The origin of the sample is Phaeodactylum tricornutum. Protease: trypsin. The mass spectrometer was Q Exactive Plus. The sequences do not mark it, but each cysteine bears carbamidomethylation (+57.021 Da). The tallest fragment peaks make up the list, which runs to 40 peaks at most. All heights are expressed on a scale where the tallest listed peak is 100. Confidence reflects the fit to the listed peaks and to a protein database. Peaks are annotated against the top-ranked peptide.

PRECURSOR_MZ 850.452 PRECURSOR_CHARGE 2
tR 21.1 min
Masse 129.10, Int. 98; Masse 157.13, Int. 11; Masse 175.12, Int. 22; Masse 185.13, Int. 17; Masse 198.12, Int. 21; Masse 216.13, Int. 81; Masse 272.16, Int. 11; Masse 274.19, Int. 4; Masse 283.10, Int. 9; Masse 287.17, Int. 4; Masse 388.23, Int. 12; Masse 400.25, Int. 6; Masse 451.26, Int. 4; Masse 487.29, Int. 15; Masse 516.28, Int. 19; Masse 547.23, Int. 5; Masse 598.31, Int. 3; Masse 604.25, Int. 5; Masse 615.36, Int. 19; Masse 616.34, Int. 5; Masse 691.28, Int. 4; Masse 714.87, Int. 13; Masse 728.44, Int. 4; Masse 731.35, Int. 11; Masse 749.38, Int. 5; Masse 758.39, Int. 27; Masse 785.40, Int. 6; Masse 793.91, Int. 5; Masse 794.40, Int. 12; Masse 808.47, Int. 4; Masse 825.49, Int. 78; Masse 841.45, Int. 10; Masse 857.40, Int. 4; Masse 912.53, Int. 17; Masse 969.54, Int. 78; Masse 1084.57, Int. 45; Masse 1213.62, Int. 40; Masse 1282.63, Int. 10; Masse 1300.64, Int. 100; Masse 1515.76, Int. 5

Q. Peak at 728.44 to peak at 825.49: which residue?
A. The spacing of 97.05 matches proline (P), whose residue mass is 97.05.

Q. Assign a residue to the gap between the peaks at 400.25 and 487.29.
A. The gap is 87.04, which matches serine (S), residue mass 87.03.

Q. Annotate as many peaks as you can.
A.
175.12 → y1
274.19 → y2
388.23 → y3
516.28 → y4
615.36 → y5
728.44 → y6
825.49 → y7
912.53 → y8
969.54 → y9
1084.57 → y10
1213.62 → y11
1300.64 → y12
714.87 → y13(2+)
1515.76 → y14
758.39 → y14(2+)
793.91 → y15(2+)
185.13 → b2
272.16 → b3
400.25 → b4
487.29 → b5
731.35 → b7
808.47 → y7-NH3
1282.63 → y12-H2O
749.38 → y14-H2O(2+)
785.40 → y15-NH3(2+)
598.31 → b6-H2O
857.40 → b9-H2O
157.13 → a2
841.45 → precursor-H2O(2+)
198.12 → SK-H2O internal
216.13 → SK internal
287.17 → ASK internal

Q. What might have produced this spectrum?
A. {"IASKSEDGSPIVQNVR": "very strong"}

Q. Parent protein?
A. Acetyl-coa carboxylase (ACC1, B7G7S4), residues 1317 to 1332.

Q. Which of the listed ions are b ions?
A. b2, b3, b4, b5 and b7.

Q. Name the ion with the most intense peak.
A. The peak at m/z 1300.64 belongs to y12, i.e. the last 12 residues (SEDGSPIVQNVR), charge 1+.

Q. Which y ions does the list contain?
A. y1, y2, y3, y4, y5, y6, y7, y8, y9, y10, y11, y12, y13, y14 and y15.